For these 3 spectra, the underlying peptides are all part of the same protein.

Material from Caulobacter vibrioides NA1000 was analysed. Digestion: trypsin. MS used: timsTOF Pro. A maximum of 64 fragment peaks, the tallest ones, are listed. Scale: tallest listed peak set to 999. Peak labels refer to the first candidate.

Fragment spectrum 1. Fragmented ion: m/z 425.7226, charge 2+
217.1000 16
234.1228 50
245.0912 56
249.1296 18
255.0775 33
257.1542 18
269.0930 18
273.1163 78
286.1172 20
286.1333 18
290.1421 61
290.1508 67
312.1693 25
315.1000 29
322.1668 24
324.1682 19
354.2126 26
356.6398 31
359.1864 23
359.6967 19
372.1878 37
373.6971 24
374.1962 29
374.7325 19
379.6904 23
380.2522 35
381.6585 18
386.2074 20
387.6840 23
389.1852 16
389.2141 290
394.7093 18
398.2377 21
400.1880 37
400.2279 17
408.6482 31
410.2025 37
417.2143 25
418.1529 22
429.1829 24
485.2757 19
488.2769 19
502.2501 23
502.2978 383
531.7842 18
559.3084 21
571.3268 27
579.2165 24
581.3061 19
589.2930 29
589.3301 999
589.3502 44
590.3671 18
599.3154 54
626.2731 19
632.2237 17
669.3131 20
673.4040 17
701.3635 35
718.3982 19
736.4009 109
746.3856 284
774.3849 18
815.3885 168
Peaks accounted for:
234.1228 a2
245.0912 b2-NH3
273.1163 y2-NH3
290.1421 y2
359.6967 y6-H2O^2
372.1878 y3-NH3
389.2141 y3
417.2143 p-NH3^2
485.2757 y4-NH3
502.2978 y4
589.3301 y5
736.4009 y6
Rank 1: NFSLVDR (confidence 0.99)

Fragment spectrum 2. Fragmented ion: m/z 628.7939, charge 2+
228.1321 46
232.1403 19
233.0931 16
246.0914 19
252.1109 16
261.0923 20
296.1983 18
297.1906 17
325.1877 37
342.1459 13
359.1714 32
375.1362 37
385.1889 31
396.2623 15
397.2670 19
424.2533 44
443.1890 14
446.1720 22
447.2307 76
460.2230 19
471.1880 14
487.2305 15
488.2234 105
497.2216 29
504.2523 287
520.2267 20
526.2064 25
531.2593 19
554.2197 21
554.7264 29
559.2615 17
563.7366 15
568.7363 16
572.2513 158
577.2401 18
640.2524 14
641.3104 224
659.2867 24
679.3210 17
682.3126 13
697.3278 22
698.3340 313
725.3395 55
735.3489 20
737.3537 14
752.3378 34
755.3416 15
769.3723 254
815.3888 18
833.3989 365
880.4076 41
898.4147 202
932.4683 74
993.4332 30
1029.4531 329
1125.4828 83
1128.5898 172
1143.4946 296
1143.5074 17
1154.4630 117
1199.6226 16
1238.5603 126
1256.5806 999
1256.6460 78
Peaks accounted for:
228.1321 b2
232.1403 y2
233.0931 ME-CO internal
246.0914 NM internal
252.1109 GHG internal
261.0923 ME internal
342.1459 b3-NH3
359.1714 b3
375.1362 NME internal
385.1889 y9^2
446.1720 NMEA internal
447.2307 y5
471.1880 b4-NH3
487.2305 y6-NH3
504.2523 y6
563.7366 y12-NH3^2
572.2513 y12^2
641.3104 y7
698.3340 y8
752.3378 y9-NH3
769.3723 y9
880.4076 y10-H2O
898.4147 y10
1029.4531 y11
1125.4828 y12-H2O
1143.4946 y12
1256.5806 p
Rank 1: INMEAGHGGASGR (confidence 0.99)
Likely co-fragmented peptide: GAPVVPTHAHDR (2+, m/z 628.83): b4 325.1877, b5 424.2533, y7 833.3989, y8 932.4683, y10 1128.5898, y11 1199.6226

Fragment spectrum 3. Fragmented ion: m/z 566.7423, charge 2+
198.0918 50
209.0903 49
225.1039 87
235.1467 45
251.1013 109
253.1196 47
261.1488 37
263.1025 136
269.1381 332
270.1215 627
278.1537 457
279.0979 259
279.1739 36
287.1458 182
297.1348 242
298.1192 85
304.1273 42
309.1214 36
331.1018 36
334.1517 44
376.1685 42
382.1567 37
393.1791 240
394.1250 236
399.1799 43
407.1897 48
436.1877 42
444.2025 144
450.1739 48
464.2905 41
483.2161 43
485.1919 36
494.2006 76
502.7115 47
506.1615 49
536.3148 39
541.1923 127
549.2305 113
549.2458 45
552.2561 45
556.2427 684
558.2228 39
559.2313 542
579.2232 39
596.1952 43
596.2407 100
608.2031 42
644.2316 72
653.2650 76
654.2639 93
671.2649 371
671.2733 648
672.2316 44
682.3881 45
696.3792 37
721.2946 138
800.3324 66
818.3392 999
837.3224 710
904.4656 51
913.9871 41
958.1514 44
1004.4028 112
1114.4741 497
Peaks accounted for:
251.1013 DY-CO internal
263.1025 FD internal
278.1537 y2
279.0979 DY internal
287.1458 a2
297.1348 b2-H2O
298.1192 b2-NH3
334.1517 WF internal
393.1791 y3
394.1250 DYD internal
444.2025 b3-H2O
494.2006 y7-NH3^2
502.7115 y7^2
541.1923 FDYD internal
556.2427 y4
558.2228 p-NH3^2
559.2313 b4-H2O
653.2650 y5-H2O
671.2733 y5
800.3324 y6-H2O
818.3392 y6
837.3224 b6-H2O
Rank 1: QWFDYDMK (confidence 0.99)

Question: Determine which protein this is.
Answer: Protease II PtrB (ptrB, A0A0H3C724).

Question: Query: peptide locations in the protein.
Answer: QWFDYDMK (432-439), NFSLVDR (513-519), INMEAGHGGASGR (693-705).

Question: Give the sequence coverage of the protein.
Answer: Residue count: 28 covered of 730 total (4%).